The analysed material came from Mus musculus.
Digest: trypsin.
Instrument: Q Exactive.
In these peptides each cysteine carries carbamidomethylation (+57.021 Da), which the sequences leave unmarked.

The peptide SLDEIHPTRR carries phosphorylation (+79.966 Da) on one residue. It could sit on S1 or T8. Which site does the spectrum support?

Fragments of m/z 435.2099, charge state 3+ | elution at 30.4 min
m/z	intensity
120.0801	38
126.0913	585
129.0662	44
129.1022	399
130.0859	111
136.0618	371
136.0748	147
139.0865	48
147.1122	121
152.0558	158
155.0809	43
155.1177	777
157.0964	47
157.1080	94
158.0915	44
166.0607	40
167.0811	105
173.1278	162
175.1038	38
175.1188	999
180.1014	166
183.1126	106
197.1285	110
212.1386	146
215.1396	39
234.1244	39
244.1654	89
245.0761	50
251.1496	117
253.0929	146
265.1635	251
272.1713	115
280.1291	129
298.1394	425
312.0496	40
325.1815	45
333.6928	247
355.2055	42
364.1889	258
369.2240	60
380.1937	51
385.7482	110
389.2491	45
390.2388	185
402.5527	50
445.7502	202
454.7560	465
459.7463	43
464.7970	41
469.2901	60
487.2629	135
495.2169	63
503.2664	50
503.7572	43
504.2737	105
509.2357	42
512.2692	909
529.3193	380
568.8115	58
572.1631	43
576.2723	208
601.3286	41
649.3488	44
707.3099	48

When tested against y7^2+ at 454.7560, y8^2+ at 512.2692 and y4 at 529.3193, the placement at S1 holds and the placement at T8 does not. The site is S1: S[+79.9663]LDEIHPTRR.

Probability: 0.99
What each peak is:
* 157.1080 = y1-18
* 158.0915 = y1-17
* 175.1188 = y1
* 183.1126 = b2-98
* 245.0761 = internal DE
* 251.1496 = internal IH
* 253.0929 = a2
* 265.1635 = y4^2+
* 298.1394 = b3-98
* 325.1815 = y5-17^2+
* 333.6928 = y5^2+
* 355.2055 = internal PTR
* 380.1937 = internal EIH
* 390.2388 = y6^2+
* 402.5527 = p-98^3+
* 445.7502 = y7-18^2+
* 454.7560 = y7^2+
* 495.2169 = internal DEIH
* 503.2664 = y8-18^2+
* 503.7572 = y8-17^2+
* 512.2692 = y8^2+
* 529.3193 = y4
* 568.8115 = y9^2+
* 649.3488 = y5-17